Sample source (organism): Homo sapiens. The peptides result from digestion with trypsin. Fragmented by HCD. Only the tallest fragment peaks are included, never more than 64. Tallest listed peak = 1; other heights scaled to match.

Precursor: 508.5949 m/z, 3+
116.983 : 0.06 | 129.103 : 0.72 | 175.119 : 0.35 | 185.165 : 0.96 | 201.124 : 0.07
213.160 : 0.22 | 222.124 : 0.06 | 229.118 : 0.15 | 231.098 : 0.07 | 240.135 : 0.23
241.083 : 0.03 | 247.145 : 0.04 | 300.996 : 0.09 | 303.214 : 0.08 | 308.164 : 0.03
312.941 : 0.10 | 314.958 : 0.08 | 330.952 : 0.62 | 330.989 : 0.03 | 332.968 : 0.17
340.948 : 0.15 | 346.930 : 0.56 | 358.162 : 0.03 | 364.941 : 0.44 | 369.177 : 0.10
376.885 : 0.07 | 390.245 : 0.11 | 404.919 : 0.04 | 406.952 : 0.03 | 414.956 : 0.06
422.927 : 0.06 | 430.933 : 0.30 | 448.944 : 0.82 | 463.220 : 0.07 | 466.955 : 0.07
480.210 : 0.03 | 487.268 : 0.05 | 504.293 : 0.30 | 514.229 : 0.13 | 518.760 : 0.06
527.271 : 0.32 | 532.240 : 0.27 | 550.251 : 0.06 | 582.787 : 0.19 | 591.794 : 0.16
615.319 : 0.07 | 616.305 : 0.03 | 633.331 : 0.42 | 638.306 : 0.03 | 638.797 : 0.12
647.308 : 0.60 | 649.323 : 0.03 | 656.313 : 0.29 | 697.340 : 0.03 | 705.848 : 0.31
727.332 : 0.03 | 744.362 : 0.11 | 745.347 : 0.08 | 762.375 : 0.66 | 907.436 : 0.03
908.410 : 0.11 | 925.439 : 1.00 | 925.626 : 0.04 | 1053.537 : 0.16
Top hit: IVEEKYEENSKR (almost certain, 99%)
PTMs: none
Molecular formula: C65H106N18O24
Matched intensity: 56%
Protein: Serine/threonine-protein kinase Nek11 (NEK11, Q8NG66)
Residues: 363-374
Species: Homo sapiens
Precursor neutral mass: 1522.763 Da
Order not fixed by the main ion series: none
Fragment matches:
116.983 : 0.06 (?) | 129.103 : 0.72 (?) | 175.119 : 0.35 (y1) | 185.165 : 0.96 (a2) | 201.124 : 0.07 (internal VE-CO)
213.160 : 0.22 (b2) | 222.124 : 0.06 (?) | 229.118 : 0.15 (internal VE) | 231.098 : 0.07 (?) | 240.135 : 0.23 (?)
241.083 : 0.03 (?) | 247.145 : 0.04 (?) | 300.996 : 0.09 (?) | 303.214 : 0.08 (y2) | 308.164 : 0.03 (y5-H2O++)
312.941 : 0.10 (?) | 314.958 : 0.08 (?) | 330.952 : 0.62 (?) | 330.989 : 0.03 (?) | 332.968 : 0.17 (?)
340.948 : 0.15 (?) | 346.930 : 0.56 (?) | 358.162 : 0.03 (internal VEE) | 364.941 : 0.44 (?) | 369.177 : 0.10 (?)
376.885 : 0.07 (?) | 390.245 : 0.11 (y3) | 404.919 : 0.04 (?) | 406.952 : 0.03 (?) | 414.956 : 0.06 (?)
422.927 : 0.06 (?) | 430.933 : 0.30 (?) | 448.944 : 0.82 (?) | 463.220 : 0.07 (y7++) | 466.955 : 0.07 (?)
480.210 : 0.03 (?) | 487.268 : 0.05 (y4-NH3) | 504.293 : 0.30 (y4) | 514.229 : 0.13 (?) | 518.760 : 0.06 (y8-NH3++)
527.271 : 0.32 (y8++) | 532.240 : 0.27 (?) | 550.251 : 0.06 (internal EEKY) | 582.787 : 0.19 (y9-H2O++) | 591.794 : 0.16 (y9++)
615.319 : 0.07 (y5-H2O) | 616.305 : 0.03 (y5-NH3) | 633.331 : 0.42 (y5) | 638.306 : 0.03 (?) | 638.797 : 0.12 (?)
647.308 : 0.60 (y10-H2O++) | 649.323 : 0.03 (?) | 656.313 : 0.29 (y10++) | 697.340 : 0.03 (y11-NH3++) | 705.848 : 0.31 (y11++)
727.332 : 0.03 (?) | 744.362 : 0.11 (y6-H2O) | 745.347 : 0.08 (y6-NH3) | 762.375 : 0.66 (y6) | 907.436 : 0.03 (y7-H2O)
908.410 : 0.11 (y7-NH3) | 925.439 : 1.00 (y7) | 925.626 : 0.04 (?) | 1053.537 : 0.16 (y8)